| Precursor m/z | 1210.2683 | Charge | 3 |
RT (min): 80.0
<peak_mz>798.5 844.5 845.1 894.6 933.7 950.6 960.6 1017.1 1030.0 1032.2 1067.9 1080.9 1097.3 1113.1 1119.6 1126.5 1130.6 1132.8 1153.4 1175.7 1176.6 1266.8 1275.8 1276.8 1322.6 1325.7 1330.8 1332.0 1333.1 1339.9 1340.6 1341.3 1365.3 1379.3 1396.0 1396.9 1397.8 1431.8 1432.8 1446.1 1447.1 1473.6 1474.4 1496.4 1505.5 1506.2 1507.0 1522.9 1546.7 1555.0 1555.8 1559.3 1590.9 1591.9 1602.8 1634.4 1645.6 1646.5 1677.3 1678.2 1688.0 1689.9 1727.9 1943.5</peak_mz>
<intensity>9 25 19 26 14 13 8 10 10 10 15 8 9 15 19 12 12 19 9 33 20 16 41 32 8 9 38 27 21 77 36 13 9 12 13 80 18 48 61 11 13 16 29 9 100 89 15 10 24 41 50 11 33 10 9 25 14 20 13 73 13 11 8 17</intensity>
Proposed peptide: FQSSAVM[+15.9949]ALQEASEAYLVGLFEDTNLCAIHAKR
Posterior probability: 90%
Close rivals: none
From protein: Histone H3.2 (H3C15, Q71DI3) | Location: 85-117 | Precursor neutral mass: 3627.783 Da
Peak annotations:
798.5,y7
1126.5,y10 +TNL
1688.0,y15
844.5,y15^2
950.6,y17^2 +LV
1032.2,y18^2 +Y
1067.9,y19^2 +A
1175.7,y21^2 +SE
1275.8,y23^2 +EA
1339.9,y24^2 +Q
1431.8,y26^2 +AL
1505.5,y27^2 +M[+15.9949]
1555.0,y28^2 +V
1677.3,y31^2 +SSA
1727.9,b32^2
1266.8,y23-H2O^2
1496.4,y27-H2O^2

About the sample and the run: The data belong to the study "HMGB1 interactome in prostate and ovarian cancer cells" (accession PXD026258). The biological material was derived from Homo sapiens. Conditions of this sample: material: cancer cells. Proteins were cut into peptides with trypsin. MS instrument: LTQ Orbitrap Velos | fragmentation: CID. MS2 resolution: low (0.5 m/z tolerance).